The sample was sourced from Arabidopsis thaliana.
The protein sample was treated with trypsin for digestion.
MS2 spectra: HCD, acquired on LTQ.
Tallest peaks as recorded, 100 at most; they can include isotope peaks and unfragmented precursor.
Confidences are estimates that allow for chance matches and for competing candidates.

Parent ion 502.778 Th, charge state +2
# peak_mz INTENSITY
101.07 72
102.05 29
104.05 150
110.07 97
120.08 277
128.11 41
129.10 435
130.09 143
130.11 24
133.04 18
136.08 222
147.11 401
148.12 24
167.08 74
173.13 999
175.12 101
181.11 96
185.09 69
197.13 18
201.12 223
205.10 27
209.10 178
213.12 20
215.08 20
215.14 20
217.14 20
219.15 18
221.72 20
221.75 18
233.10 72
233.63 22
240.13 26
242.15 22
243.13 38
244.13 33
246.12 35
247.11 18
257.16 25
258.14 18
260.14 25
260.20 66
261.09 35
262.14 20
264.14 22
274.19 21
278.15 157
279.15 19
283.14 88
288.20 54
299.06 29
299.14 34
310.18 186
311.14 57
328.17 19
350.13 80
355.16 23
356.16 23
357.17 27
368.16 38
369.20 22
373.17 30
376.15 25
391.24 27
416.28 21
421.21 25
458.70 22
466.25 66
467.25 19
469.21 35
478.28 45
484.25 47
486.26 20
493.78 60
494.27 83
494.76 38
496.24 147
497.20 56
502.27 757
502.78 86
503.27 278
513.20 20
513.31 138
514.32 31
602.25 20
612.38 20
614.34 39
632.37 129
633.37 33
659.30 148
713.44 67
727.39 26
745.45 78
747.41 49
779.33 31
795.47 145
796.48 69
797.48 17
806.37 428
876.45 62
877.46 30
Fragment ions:
101.07: imm. Q
102.05: imm. E
104.05: imm. M
129.10: y1-H2O+
130.09: y1-NH3+
130.11: y1-H2O+ isotope
147.11: y1+
148.12: y1+ isotope
240.13: b2-H2O+
258.14: b2+
260.14: y2-H2O+
278.15: y2+
279.15: y2+ isotope
355.16: b3-H2O+
373.17: b3+
391.24: y3+
421.21: b7-NH3++
486.26: b4+
493.78: prec-H2O++
494.27: prec-NH3++
494.76: prec-NH3++ isotope
502.78: prec++
632.37: y5+
633.37: y5+ isotope
727.39: b6+
747.41: y6+
876.45: y7+
877.46: y7+ isotope
Proposed sequence: KEDIQLMK
ID confidence: 99%
Modified residues: none
Formula: C43H77N11O14S
Calculated mass: 1003.5372 Da
Explained intensity: 26%
Backbone bonds with an ion: 7 of 7
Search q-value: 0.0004
Specificity: one end was not made by the enzyme